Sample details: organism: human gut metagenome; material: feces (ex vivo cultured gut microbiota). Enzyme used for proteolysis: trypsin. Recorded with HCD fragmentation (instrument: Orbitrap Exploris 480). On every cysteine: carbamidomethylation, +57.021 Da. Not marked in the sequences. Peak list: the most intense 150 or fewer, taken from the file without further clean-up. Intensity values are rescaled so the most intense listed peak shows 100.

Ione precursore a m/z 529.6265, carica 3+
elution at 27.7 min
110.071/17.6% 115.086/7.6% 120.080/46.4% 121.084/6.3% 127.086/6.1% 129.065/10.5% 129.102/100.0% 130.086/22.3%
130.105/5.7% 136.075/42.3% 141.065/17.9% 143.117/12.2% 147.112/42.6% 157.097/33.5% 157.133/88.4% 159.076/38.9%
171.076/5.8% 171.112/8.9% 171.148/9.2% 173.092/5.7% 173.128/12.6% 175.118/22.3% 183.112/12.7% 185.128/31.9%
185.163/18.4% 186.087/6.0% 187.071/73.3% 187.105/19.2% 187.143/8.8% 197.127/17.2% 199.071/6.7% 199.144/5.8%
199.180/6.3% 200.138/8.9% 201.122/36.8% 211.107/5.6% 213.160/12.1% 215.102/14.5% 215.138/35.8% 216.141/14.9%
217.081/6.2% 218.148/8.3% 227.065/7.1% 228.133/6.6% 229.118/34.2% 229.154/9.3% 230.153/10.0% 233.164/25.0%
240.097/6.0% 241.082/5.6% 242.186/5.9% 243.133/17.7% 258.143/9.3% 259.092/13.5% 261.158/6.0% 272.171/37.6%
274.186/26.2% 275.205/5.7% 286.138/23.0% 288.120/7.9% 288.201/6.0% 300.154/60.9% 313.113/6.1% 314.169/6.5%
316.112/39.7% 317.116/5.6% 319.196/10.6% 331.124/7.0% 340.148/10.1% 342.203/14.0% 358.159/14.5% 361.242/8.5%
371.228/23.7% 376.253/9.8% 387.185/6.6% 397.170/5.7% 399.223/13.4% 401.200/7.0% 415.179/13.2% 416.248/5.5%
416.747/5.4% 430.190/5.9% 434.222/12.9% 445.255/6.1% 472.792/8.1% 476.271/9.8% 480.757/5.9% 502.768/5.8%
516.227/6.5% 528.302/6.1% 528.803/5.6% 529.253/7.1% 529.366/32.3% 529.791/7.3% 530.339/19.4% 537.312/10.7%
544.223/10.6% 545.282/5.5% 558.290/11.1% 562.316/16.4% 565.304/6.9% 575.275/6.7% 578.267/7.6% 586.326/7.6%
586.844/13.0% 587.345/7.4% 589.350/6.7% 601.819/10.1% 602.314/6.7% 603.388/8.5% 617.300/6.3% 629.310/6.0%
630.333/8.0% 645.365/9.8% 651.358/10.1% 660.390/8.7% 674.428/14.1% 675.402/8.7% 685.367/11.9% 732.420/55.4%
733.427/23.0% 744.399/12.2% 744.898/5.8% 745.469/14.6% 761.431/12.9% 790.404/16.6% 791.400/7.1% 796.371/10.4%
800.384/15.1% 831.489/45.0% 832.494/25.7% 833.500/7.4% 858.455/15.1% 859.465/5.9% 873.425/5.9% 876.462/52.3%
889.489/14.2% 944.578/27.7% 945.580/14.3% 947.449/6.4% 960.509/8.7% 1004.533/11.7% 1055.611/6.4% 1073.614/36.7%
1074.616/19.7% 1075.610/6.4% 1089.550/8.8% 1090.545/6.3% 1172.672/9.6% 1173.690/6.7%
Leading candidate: VGEEVEIVGIKDTAK (0.99)
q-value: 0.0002
Measured neutral mass: 1585.858 Da
Residues whose order the peaks leave open: none
Explained peaks: 129.10 a2, 732.42 y7, 831.49 y8, 147.11 y1, 316.11 internal-GEE, 201.12 y2-NH3, 1073.61 y10, 157.10 b2, 944.58 y9, 832.49 y8 isotope, 733.43 y7 isotope, 286.14 b3, 130.09 y1-NH3, 1074.62 y10 isotope, 562.32 y5, 358.16 internal-EEV, 945.58 y9 isotope, 342.20 internal-VEI, 399.22 internal-EIVG, 415.18 b4, 586.84 y11 2+, 434.22 y4, 744.40 y14 2+, 685.37 b13 2+, 537.31 y10 2+, 319.20 y3, 340.15 internal-EEV-H2O, 651.36 y12 2+, 1172.67 y11, 258.14 a3, 200.14 y2-H2O, 675.40 y6, 218.15 y2, 472.79 y9 2+, 288.12 internal-DTA, 587.35 y11 2+ isotope, 833.50 y8 2nd isotope, 387.19 a4, 1055.61 y10-H2O, 1075.61 y10 2nd isotope, 744.90 y14 2+ isotope, 130.11 a2 isotope, 397.17 b4-H2O, 317.12 internal-GEE isotope, 545.28 y5-NH3, 416.25 y8 2+, 416.75 y8 2+ isotope